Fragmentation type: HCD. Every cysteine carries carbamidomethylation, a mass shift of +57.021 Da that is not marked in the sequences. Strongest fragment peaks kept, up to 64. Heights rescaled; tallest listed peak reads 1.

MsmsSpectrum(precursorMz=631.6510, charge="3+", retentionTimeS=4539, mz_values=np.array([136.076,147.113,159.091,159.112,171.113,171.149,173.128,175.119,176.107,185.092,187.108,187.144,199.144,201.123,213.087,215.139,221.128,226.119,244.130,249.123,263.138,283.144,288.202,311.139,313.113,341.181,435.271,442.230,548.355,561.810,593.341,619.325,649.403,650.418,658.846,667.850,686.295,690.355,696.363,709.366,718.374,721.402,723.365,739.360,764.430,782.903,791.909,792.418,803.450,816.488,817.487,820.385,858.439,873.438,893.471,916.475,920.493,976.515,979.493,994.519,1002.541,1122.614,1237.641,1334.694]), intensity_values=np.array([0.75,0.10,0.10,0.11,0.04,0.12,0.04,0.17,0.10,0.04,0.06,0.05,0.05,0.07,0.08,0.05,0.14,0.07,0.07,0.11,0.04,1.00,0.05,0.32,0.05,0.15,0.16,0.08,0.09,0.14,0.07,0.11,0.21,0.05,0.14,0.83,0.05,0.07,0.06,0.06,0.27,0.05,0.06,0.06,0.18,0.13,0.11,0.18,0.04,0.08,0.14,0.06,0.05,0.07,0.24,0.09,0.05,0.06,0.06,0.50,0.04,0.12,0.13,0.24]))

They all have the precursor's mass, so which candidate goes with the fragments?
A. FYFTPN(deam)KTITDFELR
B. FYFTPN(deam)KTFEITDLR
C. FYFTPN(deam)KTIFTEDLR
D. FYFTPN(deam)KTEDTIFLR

Best fit: D

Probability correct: 99%
Fragment matches: 175.119 = y1 | 288.202 = y2 | 435.271 = y3 | 548.355 = y4 | 649.403 = y5 | 764.430 = y6 | 893.471 = y7 | 994.519 = y8 | 1122.614 = y9 | 561.810 = y9++ | 1237.641 = y10 | 619.325 = y10++ | 1334.694 = y11 | 667.850 = y11++ | 718.374 = y12++ | 791.909 = y13++ | 873.438 = y14++ | 311.139 = b2 | 976.515 = y8-H2O | 658.846 = y11-H2O++ | 709.366 = y12-H2O++ | 782.903 = y13-H2O++ | 283.144 = a2 | 185.092 = PN(deam)-CO internal | 187.144 = TI-CO internal | 213.087 = PN(deam) internal | 215.139 = TI internal | 221.128 = FT-CO internal | 244.130 = N(deam)K internal | 249.123 = FT internal | 341.181 = PN(deam)K internal | 442.230 = TPN(deam)K internal | 686.295 = PN(deam)KTED internal | 136.076 = imm(Y)